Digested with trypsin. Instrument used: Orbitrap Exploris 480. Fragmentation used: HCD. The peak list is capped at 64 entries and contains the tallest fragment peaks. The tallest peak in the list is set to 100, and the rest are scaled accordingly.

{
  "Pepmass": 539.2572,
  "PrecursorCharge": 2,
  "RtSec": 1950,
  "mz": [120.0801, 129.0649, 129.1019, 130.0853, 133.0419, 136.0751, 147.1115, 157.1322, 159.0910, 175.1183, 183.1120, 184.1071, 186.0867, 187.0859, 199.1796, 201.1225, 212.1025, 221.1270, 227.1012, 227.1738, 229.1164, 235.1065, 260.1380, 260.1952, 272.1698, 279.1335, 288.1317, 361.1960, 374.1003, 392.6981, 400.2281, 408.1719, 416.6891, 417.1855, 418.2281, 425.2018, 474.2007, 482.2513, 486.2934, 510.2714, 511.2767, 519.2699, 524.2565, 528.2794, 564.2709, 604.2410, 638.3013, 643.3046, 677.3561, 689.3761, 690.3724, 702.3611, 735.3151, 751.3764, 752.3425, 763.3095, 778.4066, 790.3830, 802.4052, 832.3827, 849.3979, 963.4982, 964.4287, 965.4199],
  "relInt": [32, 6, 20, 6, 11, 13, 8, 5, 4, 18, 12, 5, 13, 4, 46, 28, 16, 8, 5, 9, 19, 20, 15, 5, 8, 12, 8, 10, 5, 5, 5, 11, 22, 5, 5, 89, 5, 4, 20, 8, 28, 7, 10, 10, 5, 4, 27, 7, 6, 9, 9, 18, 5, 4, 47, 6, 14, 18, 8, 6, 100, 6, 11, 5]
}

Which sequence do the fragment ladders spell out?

Precursor (2+) at m/z 539.2572: neutral mass 1076.500 Da.

Here is the y series, read from the C-terminus and starting from water plus a proton (19.018):
y1 175.1183: +156.1005 = R
y2 361.1960: +186.0777 = W
y3 524.2565: +163.0605 = Y
y4 638.3013: +114.0448 = N
y5 752.3425: +114.0412 = N
y6 849.3979: +97.0554 = P
y7 964.4287: +115.0308 = D
Taking the last y ion from MH+ leaves 113.08 = L/I

Peptide match IDPNNYWR; calc. mass 1076.504 Da. These steps cannot tell L from I.

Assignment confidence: 99%
Interpreted peaks: y1 +R = 175.1183 | y2 +W = 361.1960 | y3 +Y = 524.2565 | y4 +N = 638.3013 | y5 +N = 752.3425 | y6 +P = 849.3979 | y6^2+ = 425.2018 | y7 +D = 964.4287 | b2 +ID = 229.1164 | y5-NH3 = 735.3151 | y6-NH3^2+ = 416.6891 | y7-NH3^2+ = 474.2007 | a2 = 201.1225 | PN-CO internal = 184.1071 | PN internal = 212.1025 | imm. Y = 136.0751 | imm. W = 159.0910